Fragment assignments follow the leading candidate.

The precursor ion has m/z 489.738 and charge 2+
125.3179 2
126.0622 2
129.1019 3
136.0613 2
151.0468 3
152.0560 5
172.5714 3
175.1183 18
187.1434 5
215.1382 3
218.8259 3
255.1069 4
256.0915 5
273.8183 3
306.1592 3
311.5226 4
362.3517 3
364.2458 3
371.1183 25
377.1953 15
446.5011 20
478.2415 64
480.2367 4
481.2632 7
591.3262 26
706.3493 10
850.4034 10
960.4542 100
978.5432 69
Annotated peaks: 175.1183 y1 +R; 306.1592 y2 +M; 377.1953 y3 +A; 478.2415 y4 +T; 591.3262 y5 +I; 706.3493 y6 +D; 850.4034 y8 +GS; 255.1069 b3-18; 256.0915 b3-17; 371.1183 b4-17; 187.1434 IT-28 internal; 215.1382 IT internal
ID: QGSDITAMR
Assignment confidence: 99%
Other candidates: -
PTMs: none
Explained intensity: 45%
Observed mass: 977.461 Da

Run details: The sample was taken from Arabidopsis thaliana. Sample details: strain: Col-0; extract: anti-YFP co-immunoprecipitate. The proteins underwent trypsin digestion. MS instrument: Q Exactive. Fragments with a clear isotope pattern were recalculated as singly charged ions.